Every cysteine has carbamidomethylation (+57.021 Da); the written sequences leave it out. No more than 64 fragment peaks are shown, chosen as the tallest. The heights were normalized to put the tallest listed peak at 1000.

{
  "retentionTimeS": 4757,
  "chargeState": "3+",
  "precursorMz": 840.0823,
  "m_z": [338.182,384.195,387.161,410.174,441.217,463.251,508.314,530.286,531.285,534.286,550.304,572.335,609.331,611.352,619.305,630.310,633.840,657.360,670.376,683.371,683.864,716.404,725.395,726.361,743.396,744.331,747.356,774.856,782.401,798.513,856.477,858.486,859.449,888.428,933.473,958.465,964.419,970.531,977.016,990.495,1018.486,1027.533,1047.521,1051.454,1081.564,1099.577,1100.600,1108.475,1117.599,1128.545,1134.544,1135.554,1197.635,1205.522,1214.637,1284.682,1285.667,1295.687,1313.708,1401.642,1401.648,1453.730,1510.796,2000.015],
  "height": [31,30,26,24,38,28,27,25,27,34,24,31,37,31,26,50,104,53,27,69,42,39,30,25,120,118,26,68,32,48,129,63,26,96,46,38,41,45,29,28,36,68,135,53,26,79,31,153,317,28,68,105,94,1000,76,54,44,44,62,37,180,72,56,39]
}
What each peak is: 338.182: y2, 744.331: y5, 964.419: y7, 1051.454: y8, 1108.475: y9, 1205.522: y10, 1401.642: y12, 774.856: y13(2+), 888.428: y15(2+), 630.310: b6, 743.396: b7, 856.477: b8, 970.531: b9, 1117.599: b10, 1214.637: b11, 1313.708: b12, 384.195: b4-H2O, 726.361: b7-NH3, 1099.577: b10-H2O, 1295.687: b12-H2O
Proposed peptide: NVTSDLLINFPVPGSGYDYQYR (confidence 0.99)
Modifications: none | Formula: C115H168N28O36 | Calculated monoisotopic mass: 2517.2176 Da | Mass error: +3.0 ppm | Share of listed intensity explained: 55% | Bonds covered: 12 of 21 | Protein match: TonB-linked outer membrane protein, SusC/RagA family (SAMN05444388_103166, A0A1M5KPX7) | Location: 732-753 | Taxon: Flavobacterium johnsoniae | Observed mass: 2517.225 Da | Stretches of unproven order: N1-L6, G16-Y17, D18-Q20, Y21-R22
Probably co-isolated: ESELKVNQVGLSVSGGFDYFITK/3 at m/z 839.77, with 508.314: y4, 933.473: y7, 990.495: y8, 1047.521: y9, 1134.544: y10, 1284.682: b12

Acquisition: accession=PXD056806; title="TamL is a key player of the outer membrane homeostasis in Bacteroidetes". Organism: Flavobacterium johnsoniae. The sample: medium: CYE medium. For digestion, trypsin was used. The measurements were made on timsTOF Pro.